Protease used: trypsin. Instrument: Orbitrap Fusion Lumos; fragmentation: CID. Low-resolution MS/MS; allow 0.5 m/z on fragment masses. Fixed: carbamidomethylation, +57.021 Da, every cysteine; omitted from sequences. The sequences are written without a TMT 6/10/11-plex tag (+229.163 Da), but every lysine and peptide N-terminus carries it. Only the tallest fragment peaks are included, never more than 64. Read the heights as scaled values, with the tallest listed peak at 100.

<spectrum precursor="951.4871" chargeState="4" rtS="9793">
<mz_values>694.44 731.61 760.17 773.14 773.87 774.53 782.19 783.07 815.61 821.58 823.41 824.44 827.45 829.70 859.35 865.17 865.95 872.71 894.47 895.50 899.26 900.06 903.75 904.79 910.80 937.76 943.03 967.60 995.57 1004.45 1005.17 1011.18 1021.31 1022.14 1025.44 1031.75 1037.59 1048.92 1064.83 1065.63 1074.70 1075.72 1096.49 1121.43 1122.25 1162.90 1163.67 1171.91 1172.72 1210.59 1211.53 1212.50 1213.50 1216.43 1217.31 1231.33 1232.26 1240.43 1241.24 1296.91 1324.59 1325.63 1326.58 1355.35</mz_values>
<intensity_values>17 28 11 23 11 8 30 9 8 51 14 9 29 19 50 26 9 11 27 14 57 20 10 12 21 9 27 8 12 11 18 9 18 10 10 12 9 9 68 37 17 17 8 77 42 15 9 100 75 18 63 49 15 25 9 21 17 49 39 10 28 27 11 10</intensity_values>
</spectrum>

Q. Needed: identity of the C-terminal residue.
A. R = arginine.

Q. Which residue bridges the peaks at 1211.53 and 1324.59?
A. Subtraction gives 113.06, which matches the residue mass of leucine or isoleucine (L/I) (113.08).

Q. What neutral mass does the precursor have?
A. By the relation M = (m/z − 1.00728) × 4, M is 3801.919 Da.

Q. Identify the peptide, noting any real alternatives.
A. TTFDEAMADLHTLSEDSYKDSTLIMQLLR
Chance of being right: 99%
Next best: none in contention

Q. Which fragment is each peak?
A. b4 at 694.44, b11(2+) at 731.61, b12(2+) at 782.19, b5 at 823.41, b5 M+1 at 824.44, b6 at 894.47, b6 M+1 at 895.50, y13(2+) at 899.26, y15(2+) at 1021.31, b7 at 1025.44, y16(2+) at 1064.83, y9 at 1074.70, b8 at 1096.49, y17(2+) at 1121.43, y18(2+) at 1171.91, b9 at 1211.53, b9 M+1 at 1212.50, y19(2+) at 1240.43, y20(2+) at 1296.91, b10 at 1324.59, b10 M+1 at 1325.63

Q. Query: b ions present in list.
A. b4, b5, b6, b7, b8, b9, b10, b11 and b12.